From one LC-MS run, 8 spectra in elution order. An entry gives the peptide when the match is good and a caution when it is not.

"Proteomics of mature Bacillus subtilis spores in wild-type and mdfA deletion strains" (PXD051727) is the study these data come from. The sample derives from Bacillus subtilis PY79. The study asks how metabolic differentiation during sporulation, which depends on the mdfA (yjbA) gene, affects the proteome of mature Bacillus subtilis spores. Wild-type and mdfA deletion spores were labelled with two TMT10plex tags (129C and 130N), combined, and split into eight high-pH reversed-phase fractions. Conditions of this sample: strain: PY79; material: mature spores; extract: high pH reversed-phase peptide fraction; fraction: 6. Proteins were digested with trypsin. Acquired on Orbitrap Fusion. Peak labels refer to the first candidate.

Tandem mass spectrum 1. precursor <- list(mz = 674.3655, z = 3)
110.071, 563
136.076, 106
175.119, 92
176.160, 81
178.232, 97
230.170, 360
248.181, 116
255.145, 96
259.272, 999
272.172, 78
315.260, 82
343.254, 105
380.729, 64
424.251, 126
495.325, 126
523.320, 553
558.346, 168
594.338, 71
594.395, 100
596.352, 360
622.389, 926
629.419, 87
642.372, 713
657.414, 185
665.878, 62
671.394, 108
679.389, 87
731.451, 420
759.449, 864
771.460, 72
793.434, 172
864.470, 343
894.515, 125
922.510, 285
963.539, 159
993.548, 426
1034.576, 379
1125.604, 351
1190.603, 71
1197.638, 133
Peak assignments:
ion	m/z
imm H	110.071
imm Y	136.076
y1	175.119
cleaved tag	230.170
y2-NH3	255.145
y2	272.172
b2	424.251
a3	495.325
b3	523.320
a4	594.395
y6	596.352
b4	622.389
y7-CH4SO	679.389
a5	731.451
b5	759.449
y8-CH4SO	793.434
y9-CH4SO	864.470
a6	894.515
b6	922.510
y10-CH4SO	963.539
b7	993.548
y11-CH4SO	1034.576
y12-CH4SO	1197.638
Top hit: [+229.1629]-HGVVHYAVANM[+15.9949]PGAVPR with an M+1 precursor (near certain)
Theoretical neutral mass: 2019.0675 Da; Cleavages seen: 9 of 16; Precursor neutral mass: 2020.075 Da (M+1 peak); Order not shown by the fragments: H1-G2, V8-M11, P12-V15

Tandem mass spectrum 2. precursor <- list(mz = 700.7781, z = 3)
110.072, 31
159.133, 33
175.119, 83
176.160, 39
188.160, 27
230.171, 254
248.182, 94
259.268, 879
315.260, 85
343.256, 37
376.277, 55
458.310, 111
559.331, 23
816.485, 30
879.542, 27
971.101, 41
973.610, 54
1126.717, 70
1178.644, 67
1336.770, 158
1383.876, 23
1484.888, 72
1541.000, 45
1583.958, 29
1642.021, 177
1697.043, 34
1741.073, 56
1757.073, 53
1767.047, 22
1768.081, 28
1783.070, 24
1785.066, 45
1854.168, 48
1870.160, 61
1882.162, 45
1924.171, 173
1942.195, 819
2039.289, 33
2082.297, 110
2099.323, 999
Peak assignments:
ion	m/z
y1	175.119
cleaved tag	230.171
a1	315.260
b1	343.256
y4	458.310
b3	559.331
b5	973.610
y8	1126.717
y10	1541.000
b9	1642.021
b10	1741.073
y12	1757.073
b11	1854.168
p	2099.323
Top hit: [+229.1629]-ISEGK[+229.1629]PVK[+229.1629]DVLAR with an M+1 precursor (near certain)
Theoretical neutral mass: 2098.3083 Da; Cleavages seen: 7 of 12; Precursor neutral mass: 2099.312 Da (M+1 peak); Order not shown by the fragments: S2-E3, G4-K5, P6-D9

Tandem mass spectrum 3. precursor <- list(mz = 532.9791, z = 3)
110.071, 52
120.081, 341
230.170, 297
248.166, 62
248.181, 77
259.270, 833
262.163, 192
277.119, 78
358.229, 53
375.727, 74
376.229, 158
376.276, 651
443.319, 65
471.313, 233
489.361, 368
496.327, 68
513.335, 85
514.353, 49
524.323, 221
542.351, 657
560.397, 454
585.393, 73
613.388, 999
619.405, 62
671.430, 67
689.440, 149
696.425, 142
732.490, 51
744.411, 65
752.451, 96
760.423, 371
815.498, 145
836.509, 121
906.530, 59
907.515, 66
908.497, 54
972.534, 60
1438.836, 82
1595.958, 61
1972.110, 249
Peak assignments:
ion	m/z
imm F	120.081
cleaved tag	230.170
int(FE)	277.119
b2	358.229
y1	376.276
a3	443.319
b3	471.313
y2	489.361
a4	514.353
b4	542.351
y3	560.397
a5	585.393
b5	613.388
y4-H2O	671.430
y4	689.440
b6-CH4SO	696.425
b6	760.423
y5	836.509
b8-CH4SO	972.534
Top hit: [+229.1629]-AGLAAM[+15.9949]FEAIK[+229.1629] with an M+1 precursor (near certain)
Theoretical neutral mass: 1594.9158 Da; Cleavages seen: 9 of 10; Precursor neutral mass: 1595.915 Da (M+1 peak); Order not shown by the fragments: A1-G2

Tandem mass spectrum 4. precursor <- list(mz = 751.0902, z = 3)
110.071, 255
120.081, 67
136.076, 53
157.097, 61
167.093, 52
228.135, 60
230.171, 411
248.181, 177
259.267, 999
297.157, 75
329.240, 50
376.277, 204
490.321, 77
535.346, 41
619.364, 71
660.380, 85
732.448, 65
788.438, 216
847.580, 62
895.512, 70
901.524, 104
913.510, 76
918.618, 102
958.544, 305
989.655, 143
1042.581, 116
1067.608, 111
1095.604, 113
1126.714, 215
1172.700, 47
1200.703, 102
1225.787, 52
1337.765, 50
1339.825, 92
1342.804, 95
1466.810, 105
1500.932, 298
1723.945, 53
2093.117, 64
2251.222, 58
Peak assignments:
ion	m/z
imm H	110.071
imm F	120.081
imm Y	136.076
cleaved tag	230.171
y1	376.277
y2	490.321
y3	619.364
b4	660.380
y4	732.448
b5	788.438
y5	895.512
b6	901.524
b7	958.544
y6	1042.581
a8	1067.608
b8	1095.604
Top hit: [+229.1629]-LTSEQIGHLFYLENK[+229.1629] with an M+1 precursor (near certain)
Theoretical neutral mass: 2249.2462 Da; Cleavages seen: 11 of 14; Precursor neutral mass: 2250.249 Da (M+1 peak); Order not shown by the fragments: L1-E4

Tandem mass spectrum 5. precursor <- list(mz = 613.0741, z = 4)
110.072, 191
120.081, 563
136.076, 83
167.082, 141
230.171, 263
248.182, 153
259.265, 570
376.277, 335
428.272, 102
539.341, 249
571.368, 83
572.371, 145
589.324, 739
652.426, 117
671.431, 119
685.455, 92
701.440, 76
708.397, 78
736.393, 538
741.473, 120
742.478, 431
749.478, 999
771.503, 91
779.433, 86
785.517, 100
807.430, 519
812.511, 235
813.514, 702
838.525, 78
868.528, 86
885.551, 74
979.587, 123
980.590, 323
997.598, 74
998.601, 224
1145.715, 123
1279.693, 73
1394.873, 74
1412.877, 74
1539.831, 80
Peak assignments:
ion	m/z
imm H	110.072
imm F	120.081
imm Y	136.076
cleaved tag	230.171
y1	376.277
y2	539.341
b3	589.324
y3	652.426
a4	708.397
b4	736.393
y4	749.478
a5	779.433
b5	807.430
y8	1279.693
Top hit: [+229.1629]-MLDFAFSQYETHPLYK[+229.1629] with an M+1 precursor (near certain)
Theoretical neutral mass: 2447.2601 Da; Cleavages seen: 8 of 15; Precursor neutral mass: 2448.267 Da (M+1 peak); Order not shown by the fragments: M1-D3, F6-Q8, Y9-H12

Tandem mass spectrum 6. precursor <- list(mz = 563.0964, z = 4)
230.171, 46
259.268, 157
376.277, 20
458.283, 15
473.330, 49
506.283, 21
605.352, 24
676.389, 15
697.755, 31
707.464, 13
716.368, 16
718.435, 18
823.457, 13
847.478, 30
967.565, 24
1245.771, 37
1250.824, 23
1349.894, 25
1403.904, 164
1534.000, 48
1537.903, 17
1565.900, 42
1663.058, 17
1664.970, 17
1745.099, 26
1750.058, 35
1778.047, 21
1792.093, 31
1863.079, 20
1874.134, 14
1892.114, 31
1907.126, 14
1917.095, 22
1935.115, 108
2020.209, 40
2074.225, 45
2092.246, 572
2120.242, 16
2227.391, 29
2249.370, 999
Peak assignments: no ion series assigned
Top hit: no reliable match
Precursor neutral mass: 2248.356 Da

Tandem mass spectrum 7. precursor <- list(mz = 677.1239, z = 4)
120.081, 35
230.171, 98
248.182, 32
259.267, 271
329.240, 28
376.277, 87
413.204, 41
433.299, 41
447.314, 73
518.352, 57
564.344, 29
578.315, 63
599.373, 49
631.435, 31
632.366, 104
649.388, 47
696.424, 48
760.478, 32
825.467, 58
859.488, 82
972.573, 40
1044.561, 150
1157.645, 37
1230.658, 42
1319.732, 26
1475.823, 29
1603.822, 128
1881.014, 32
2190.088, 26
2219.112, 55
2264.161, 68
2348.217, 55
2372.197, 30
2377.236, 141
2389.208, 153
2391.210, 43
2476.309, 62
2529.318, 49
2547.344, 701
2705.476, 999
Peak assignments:
ion	m/z
imm F	120.081
cleaved tag	230.171
b1	329.240
y1	376.277
y2	433.299
y5	825.467
y8	1230.658
b12	1475.823
y11	1603.822
b15	1881.014
y18	2264.161
y19	2377.236
p	2705.476
Top hit: [+229.1629]-VIGTAAGFRPFEYLEEQIGK[+229.1629] plus a sodium ion in place of a proton (+21.982 Da), site not determined (toss-up)
Precursor neutral mass: 2704.466 Da

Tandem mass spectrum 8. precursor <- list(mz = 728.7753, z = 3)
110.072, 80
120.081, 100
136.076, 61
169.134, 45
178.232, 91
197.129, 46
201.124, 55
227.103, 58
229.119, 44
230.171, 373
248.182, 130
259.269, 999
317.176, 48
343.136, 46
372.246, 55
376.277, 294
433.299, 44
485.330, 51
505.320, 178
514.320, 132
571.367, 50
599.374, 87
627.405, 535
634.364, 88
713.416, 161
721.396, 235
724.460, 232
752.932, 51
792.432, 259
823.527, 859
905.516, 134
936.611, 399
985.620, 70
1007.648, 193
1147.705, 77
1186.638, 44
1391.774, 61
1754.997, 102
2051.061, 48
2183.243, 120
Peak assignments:
ion	m/z
int(PV-CO)	169.134
int(PV)	197.129
int(SL)	201.124
cleaved tag	230.171
y1	376.277
y2	505.320
b3	514.320
b4	627.405
y3	634.364
y4	721.396
b5	724.460
y5	792.432
b6	823.527
y6	905.516
b7	936.611
b8	1007.648
b10-H2O	1147.705
Top hit: [+229.1629]-NAVLPVIAASLLASEEK[+229.1629] with an M+1 precursor (near certain)
Theoretical neutral mass: 2182.2979 Da; Cleavages seen: 12 of 16; Precursor neutral mass: 2183.304 Da (M+1 peak); Order not shown by the fragments: N1-V3, A9-L11